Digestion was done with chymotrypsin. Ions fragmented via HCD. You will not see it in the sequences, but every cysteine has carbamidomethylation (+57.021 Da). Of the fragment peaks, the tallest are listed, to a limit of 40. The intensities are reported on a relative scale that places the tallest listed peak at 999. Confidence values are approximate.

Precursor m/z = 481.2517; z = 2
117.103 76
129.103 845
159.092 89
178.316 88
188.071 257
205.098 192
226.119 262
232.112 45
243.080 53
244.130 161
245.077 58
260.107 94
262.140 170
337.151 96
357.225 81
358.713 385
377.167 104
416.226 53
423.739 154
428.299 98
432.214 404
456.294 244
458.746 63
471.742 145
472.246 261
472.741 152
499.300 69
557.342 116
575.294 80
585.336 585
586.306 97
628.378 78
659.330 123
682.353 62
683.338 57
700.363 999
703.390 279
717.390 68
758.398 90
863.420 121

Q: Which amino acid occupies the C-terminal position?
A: Aspartate [D].

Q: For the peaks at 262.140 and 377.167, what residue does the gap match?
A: The two peaks differ by 115.027; this matches aspartate (D), residue mass 115.027.

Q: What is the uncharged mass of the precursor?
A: Result 960.489 Da; calc: (m/z − 1.00728) × 2.

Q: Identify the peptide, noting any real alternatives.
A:
  RVTVEDKD, 99%

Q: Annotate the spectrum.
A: 244.130 y2-H2O, 262.140 y2, 357.225 b3, 377.167 y3, 428.299 a4, 456.294 b4, 472.246 p-H2O++, 472.741 p-NH3++, 557.342 a5, 585.336 b5, 682.353 b6-H2O, 683.338 b6-NH3, 700.363 b6

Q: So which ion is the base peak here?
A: For m/z 700.363, the assignment is b6: the first 6 residues (RVTVED), charge 1+.

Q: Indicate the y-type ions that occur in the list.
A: y2 and y3.

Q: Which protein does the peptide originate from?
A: Desmocollin-2 (DSC2, Q02487), residues 375 to 382.